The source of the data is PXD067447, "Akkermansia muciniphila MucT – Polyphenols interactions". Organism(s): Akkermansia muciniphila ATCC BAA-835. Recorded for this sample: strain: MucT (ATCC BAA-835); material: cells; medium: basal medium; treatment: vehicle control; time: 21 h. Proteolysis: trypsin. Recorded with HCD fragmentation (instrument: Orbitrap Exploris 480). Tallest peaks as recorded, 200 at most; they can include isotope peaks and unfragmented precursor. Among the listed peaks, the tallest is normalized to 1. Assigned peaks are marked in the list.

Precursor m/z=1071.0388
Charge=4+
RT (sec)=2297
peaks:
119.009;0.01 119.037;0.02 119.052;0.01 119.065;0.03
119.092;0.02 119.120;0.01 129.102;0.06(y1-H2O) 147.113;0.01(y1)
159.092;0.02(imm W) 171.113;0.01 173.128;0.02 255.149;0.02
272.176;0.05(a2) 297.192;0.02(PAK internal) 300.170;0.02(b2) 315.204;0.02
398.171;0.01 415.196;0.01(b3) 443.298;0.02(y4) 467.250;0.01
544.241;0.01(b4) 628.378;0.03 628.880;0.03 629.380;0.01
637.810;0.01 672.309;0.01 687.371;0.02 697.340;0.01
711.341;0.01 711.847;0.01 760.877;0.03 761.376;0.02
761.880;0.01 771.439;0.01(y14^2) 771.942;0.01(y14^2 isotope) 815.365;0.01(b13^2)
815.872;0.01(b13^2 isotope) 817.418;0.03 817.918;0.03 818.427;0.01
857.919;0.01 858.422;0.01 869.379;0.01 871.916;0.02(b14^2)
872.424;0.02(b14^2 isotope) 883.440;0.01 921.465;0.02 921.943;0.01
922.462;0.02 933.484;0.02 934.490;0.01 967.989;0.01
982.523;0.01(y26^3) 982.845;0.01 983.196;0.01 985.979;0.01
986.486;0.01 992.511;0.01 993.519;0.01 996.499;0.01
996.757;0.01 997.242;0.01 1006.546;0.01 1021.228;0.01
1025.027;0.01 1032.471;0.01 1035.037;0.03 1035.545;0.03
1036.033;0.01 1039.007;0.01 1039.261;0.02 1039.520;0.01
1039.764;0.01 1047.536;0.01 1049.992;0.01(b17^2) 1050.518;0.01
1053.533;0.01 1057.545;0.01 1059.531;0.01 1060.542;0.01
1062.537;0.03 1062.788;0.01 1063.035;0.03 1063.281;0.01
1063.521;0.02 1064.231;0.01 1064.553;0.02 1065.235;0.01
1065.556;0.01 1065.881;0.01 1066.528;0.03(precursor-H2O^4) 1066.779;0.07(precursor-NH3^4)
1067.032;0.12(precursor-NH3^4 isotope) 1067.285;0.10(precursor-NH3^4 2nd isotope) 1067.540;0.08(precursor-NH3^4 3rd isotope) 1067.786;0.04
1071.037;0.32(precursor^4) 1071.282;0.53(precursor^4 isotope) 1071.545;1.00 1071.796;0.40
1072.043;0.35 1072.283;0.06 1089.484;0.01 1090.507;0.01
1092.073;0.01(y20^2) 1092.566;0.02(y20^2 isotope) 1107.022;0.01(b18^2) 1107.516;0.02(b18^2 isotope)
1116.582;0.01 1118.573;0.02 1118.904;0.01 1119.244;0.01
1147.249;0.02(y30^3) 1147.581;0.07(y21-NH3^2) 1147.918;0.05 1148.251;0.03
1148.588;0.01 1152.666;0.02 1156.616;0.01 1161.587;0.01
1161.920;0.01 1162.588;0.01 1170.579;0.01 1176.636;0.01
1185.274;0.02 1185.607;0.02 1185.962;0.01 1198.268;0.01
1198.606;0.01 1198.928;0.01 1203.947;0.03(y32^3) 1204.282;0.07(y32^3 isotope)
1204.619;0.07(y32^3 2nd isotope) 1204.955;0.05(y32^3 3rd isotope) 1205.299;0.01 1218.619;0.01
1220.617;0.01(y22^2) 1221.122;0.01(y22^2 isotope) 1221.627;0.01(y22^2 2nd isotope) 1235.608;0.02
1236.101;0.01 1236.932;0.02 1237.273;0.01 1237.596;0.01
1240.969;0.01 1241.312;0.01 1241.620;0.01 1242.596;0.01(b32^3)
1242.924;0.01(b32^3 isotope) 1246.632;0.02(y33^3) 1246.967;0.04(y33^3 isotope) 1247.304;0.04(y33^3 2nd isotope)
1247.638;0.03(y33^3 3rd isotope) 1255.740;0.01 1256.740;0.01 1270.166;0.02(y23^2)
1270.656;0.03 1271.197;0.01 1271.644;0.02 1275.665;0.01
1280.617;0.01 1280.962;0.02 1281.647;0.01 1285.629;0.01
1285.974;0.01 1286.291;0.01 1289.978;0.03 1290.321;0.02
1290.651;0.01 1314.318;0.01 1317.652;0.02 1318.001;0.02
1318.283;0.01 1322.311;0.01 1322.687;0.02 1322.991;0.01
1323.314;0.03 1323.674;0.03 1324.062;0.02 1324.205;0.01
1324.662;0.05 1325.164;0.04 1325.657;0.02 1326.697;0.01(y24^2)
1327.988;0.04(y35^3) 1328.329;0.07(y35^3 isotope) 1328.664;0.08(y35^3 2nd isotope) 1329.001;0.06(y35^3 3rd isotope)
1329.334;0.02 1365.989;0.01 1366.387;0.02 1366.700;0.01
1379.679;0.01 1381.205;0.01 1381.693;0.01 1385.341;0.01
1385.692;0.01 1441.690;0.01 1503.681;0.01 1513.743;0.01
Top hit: WLDEQGISYEDRHIVEQNPTAEELRSWIEGSGLPAKK [fairly high]
Modified residues: none
Chemical formula: C189H290N52O62
Intensity explained: 38%
Backbone bonds with an ion: 15 of 36
Protein's organism: Akkermansia muciniphila
Observed mass: 4280.126 Da